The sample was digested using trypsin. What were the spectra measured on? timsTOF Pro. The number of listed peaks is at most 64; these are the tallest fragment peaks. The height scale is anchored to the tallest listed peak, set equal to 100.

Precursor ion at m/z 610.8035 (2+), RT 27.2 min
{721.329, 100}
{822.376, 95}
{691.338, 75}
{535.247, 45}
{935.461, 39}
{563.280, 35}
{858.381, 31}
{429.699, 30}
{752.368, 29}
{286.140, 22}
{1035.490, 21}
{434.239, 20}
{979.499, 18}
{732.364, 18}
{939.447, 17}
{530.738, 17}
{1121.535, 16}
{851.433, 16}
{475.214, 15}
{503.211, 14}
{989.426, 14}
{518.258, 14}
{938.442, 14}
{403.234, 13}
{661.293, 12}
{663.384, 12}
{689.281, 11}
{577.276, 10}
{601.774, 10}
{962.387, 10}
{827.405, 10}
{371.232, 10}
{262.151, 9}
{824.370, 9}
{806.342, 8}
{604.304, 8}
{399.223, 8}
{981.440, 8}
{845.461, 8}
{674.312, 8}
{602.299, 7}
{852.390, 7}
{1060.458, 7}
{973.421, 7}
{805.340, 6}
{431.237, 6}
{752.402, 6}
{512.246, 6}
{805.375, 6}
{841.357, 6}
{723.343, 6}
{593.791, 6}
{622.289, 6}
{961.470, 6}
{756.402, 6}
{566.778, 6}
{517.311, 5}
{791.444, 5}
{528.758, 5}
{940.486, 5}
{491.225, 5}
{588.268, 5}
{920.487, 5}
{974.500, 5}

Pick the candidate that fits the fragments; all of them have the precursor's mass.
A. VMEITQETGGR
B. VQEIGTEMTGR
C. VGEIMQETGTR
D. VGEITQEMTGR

C, peptide VGEIMQETGTR. Matched b and y ions stand at 1 for A, 1 for B, 8 for C and 6 for D.

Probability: 99%
Annotation: y7 = 822.38, y6 = 691.34, y8 = 935.46, y5 = 563.28, b3 = 286.14, y4 = 434.24, y10 = 1121.54, a4 = 371.23, b4 = 399.22, y6-NH3 = 674.31, y7-NH3 = 805.34, b5-H2O = 512.25